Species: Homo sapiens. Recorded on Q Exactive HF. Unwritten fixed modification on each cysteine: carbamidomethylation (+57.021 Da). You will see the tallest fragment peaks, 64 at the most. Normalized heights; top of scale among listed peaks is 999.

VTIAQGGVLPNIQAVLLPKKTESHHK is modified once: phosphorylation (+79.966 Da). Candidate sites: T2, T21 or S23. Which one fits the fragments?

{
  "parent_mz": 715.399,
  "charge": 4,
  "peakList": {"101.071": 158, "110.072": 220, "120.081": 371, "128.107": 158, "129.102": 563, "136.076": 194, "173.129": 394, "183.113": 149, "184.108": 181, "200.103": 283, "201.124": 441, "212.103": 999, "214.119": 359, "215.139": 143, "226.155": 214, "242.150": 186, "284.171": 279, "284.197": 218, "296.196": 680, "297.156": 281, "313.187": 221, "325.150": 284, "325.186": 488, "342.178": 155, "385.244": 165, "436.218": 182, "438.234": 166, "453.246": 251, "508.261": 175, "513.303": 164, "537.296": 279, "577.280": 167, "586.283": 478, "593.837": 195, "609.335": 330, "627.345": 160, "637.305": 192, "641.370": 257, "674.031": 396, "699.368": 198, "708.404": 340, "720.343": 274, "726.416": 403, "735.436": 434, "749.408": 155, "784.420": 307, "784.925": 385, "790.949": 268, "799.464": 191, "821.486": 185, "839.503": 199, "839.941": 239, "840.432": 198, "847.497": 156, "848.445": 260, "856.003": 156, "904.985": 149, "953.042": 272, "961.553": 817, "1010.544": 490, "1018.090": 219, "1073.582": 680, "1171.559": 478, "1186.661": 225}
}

The ion evidence from y4 at 508.261 and y5 at 637.305 matches a modified T21 and not a modification on S23. The ions y9 2+ at 586.283, y17 2+ at 1010.544 and y9 at 1171.559 fit T21 and not T2. VTIAQGGVLPNIQAVLLPKKT[+79.9663]ESHHK, modified at T21.

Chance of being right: 0.95
Fragment ions:
| m/z | ion |
|---|---|
| 101.071 | imm Q |
| 110.072 | imm H |
| 129.102 | y1-H2O |
| 173.129 | a2 |
| 183.113 | b2-H2O |
| 184.108 | int. PN-CO |
| 200.103 | int. AQ |
| 201.124 | b2 |
| 212.103 | int. PN |
| 214.119 | int. GGV |
| 215.139 | int. TI |
| 226.155 | int. PK |
| 242.150 | int. IQ |
| 284.171 | y2 |
| 284.197 | int. AVL |
| 296.196 | b3-H2O |
| 313.187 | int. IAQ |
| 325.186 | int. LPN |
| 342.178 | int. QGGV |
| 385.244 | b4 |
| 453.246 | int. PNIQ |
| 508.261 | y4 |
| 513.303 | b5 |
| 537.296 | y9-H3PO4 2+ |
| 577.280 | y9-H2O 2+ |
| 586.283 | y9 2+ |
| 593.837 | y10-H3PO4 2+ |
| 609.335 | b7-H2O |
| 627.345 | b7 |
| 637.305 | y5 |
| 674.031 | y17 3+ |
| 699.368 | y11 2+ |
| 708.404 | b8-H2O |
| 720.343 | y6-H3PO4 |
| 726.416 | b8 |
| 735.436 | y13-H3PO4 2+ |
| 784.420 | y13 2+ |
| 784.925 | y13 2+ isotope |
| 799.464 | y14-H3PO4 2+ |
| 821.486 | b9-H2O |
| 839.503 | b9 |
| 839.941 | y14-NH3 2+ |
| 840.432 | y14-NH3 2+ isotope |
| 848.445 | y14 2+ |
| 856.003 | y15-H3PO4 2+ |
| 904.985 | y15 2+ |
| 961.553 | y17-H3PO4 2+ |
| 1010.544 | y17 2+ |
| 1018.090 | y18-H3PO4 2+ |
| 1073.582 | y9-H3PO4 |
| 1171.559 | y9 |
| 1186.661 | y10-H3PO4 |